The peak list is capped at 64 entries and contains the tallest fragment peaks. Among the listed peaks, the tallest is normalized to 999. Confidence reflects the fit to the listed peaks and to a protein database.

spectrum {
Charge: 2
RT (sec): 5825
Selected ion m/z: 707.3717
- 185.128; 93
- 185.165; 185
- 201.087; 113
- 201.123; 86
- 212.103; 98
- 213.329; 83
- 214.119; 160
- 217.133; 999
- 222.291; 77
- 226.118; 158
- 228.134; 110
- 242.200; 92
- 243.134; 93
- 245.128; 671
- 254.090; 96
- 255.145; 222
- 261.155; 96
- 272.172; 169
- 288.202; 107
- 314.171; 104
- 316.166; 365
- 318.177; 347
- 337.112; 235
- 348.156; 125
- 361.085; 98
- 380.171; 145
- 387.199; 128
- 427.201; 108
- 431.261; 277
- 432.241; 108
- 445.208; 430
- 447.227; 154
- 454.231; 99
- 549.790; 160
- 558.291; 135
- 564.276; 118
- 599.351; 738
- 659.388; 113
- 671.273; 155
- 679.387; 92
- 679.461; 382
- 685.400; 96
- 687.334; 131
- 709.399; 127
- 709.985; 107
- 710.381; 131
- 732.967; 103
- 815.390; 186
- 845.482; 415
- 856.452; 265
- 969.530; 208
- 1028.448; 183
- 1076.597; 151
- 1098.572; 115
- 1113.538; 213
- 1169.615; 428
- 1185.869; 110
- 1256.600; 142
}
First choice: PFAEIEQPAIGNK (0.99)
Modifications: none
Theoretical neutral mass: 1412.7300 Da
Matched intensity: 57%
Source protein: Heterodisulfide reductase, subunit A/hydrogenase, delta subunit, putative (CT0867, Q8KE25)
Position in protein: 192-204
Protein's organism: Chlorobaculum tepidum
Precursor neutral mass: 1412.729 Da
Order not shown by the fragments: P1-F2, P8-A9, N12-K13
Fragment ions:
internal-AI	185.128
internal-AE	201.087
a2	217.133
internal-QP	226.118
internal-EI	243.134
b2	245.128
y2	261.155
internal-AEI	314.171
b3	316.166
y3	318.177
internal-FAE	348.156
b4-H2O	427.201
y4	431.261
b4	445.208
y10++	549.790
b5	558.291
y6	599.351
b6	687.334
y7-NH3	710.381
b7	815.390
y8	856.452
y9	969.530
y10	1098.572
y11	1169.615

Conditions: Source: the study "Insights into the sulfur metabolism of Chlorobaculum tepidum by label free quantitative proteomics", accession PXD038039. The sample originates from Chlorobaculum tepidum TLS. Recorded for this sample: material: whole cell lysate; time: 40 hours post incubation. The enzyme used for digestion was trypsin. Fragment ions were generated by HCD.